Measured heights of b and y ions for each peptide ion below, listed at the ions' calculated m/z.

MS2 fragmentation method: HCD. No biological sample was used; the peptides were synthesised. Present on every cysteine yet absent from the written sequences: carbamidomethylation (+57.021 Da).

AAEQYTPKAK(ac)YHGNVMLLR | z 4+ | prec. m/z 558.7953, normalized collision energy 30
143.081:46[b(2)+] 175.119:8[y(1)+] 272.124:3[b(3)+] 401.287:10[y(3)+] 470.263:10[y(8)++]
491.278:2[y(12)+++] 523.629:41[y(13)+++] 532.328:12[y(4)+] 551.795:3[y(9)++] 557.312:25[y(14)+++]
611.666:17[y(15)+++] 631.396:6[y(5)+] 636.848:8[y(10)++] 654.352:29[y(16)+++] 672.366:17[y(11)++]
697.367:93[y(17)+++] 721.046:44[y(18)+++] 736.414:9[y(12)++] 784.940:100[y(13)++] 802.460:27[y(7)+]
835.464:32[y(14)++] 916.996:33[y(15)++] 939.519:8[y(8)+] 981.025:2[y(16)++] 1102.583:6[y(9)+]

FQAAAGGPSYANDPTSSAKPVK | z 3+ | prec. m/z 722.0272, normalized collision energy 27
147.113:5[y(1)+] 276.134:58[b(2)+] 343.234:23[y(3)+] 347.171:27[b(3)+] 418.208:9[b(4)+]
457.769:17[y(9)++] 471.329:4[y(4)+] 489.246:4[b(5)+] 515.282:2[y(10)++] 542.366:2[y(5)+]
546.267:1[b(6)+] 572.304:7[y(11)++] 603.289:2[b(7)+] 607.822:3[y(12)++] 629.398:4[y(6)+]
689.354:3[y(13)++] 716.430:4[y(7)+] 781.396:29[y(15)++] 787.373:3[b(9)+] 809.907:18[y(16)++]
817.478:4[y(8)+] 838.418:55[y(17)++] 873.936:47[y(18)++] 909.455:47[y(19)++] 911.424:5[b(19)++]
914.531:50[y(9)+] 944.974:100[y(20)++] 950.437:3[b(10)+] 1009.003:2[y(21)++] 1021.474:2[b(11)+]
1029.557:13[y(10)+] 1143.600:18[y(11)+] 1214.638:17[y(12)+] 1250.544:3[b(13)+] 1377.701:5[y(13)+]
1464.733:2[y(14)+] 1561.786:2[y(15)+]

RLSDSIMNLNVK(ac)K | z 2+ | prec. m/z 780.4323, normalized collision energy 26
147.113:33[y(1)+] 317.218:96[y(2)+] 416.287:22[y(3)+] 459.229:6[b(8)++] 472.251:61[b(4)+]
515.771:9[b(9)++] 530.330:16[y(4)+] 572.793:5[b(10)++] 622.327:18[b(11)++] 643.414:5[y(5)+]
672.367:22[b(6)+] 707.380:14[b(12)++] 757.457:6[y(6)+] 803.408:20[b(7)+] 888.497:6[y(7)+]
917.451:31[b(8)+] 1030.535:35[b(9)+] 1088.613:46[y(9)+] 1144.578:40[b(10)+] 1243.646:100[b(11)+]
1413.752:52[b(12)+]

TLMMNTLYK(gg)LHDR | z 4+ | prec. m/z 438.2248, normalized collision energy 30
175.119:21[y(1)+] 215.139:38[b(2)+] 270.648:2[y(4)++] 290.146:17[y(2)+] 346.180:18[b(3)+]
391.717:19[y(5)++] 427.205:32[y(3)+] 473.249:100[y(6)++] 477.220:4[b(4)+] 529.791:28[y(7)++]
540.289:58[y(4)+] 550.281:2[y(12)+++] 580.315:11[y(8)++] 591.263:2[b(5)+] 637.336:13[y(9)++]
692.311:4[b(6)+] 702.856:10[y(10)++] 768.377:2[y(11)++] 782.427:24[y(5)+] 945.490:22[y(6)+]
1058.574:7[y(7)+]